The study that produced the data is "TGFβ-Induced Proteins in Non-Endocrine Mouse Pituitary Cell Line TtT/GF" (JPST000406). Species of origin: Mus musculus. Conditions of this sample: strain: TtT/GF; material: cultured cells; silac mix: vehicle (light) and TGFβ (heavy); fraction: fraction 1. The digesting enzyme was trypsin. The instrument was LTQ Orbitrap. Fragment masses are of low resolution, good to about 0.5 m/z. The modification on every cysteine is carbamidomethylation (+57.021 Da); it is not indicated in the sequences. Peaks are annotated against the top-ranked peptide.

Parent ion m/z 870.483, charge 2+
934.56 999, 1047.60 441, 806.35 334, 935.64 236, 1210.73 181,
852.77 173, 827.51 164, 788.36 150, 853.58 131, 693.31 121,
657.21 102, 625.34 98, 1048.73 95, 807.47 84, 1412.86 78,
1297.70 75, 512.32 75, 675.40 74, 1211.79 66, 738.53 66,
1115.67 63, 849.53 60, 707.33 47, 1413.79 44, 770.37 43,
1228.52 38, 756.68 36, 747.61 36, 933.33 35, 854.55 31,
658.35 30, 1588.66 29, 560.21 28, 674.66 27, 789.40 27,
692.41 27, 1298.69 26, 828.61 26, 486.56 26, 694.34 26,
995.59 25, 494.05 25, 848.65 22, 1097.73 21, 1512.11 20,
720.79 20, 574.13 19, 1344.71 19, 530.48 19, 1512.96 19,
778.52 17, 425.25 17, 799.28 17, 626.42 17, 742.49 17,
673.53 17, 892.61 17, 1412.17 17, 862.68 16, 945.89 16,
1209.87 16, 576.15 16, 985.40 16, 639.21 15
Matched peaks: b4-H2O = 425.25, y5 = 625.34, y5 isotope = 626.42, b6-H2O = 675.40, b6 = 693.31, b6 isotope = 694.34, y6 = 738.53, y13++ = 756.68, b7-H2O = 788.36, b7 = 806.35, b7 isotope = 807.47, y8 = 934.56, y8 isotope = 935.64, y9 = 1047.60, y9 isotope = 1048.73, b10-H2O = 1097.73, b10 = 1115.67, y10 = 1210.73, y10 isotope = 1211.79, y11 = 1297.70, y11 isotope = 1298.69, y12 = 1412.86, y12 isotope = 1413.79
Hits:
- EVVDSYLPVILDMIK(+6.02) (0.99)
Monoisotopic mass: 1738.9522 Da | Bonds covered: 8 of 14 | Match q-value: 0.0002 | Protein match: Prosaposin (Psap, Q61207) | Residues: 108-122 | Neutral mass: 1738.951 Da | Order taken from the database: E1-V2, P8-V9, L11-K15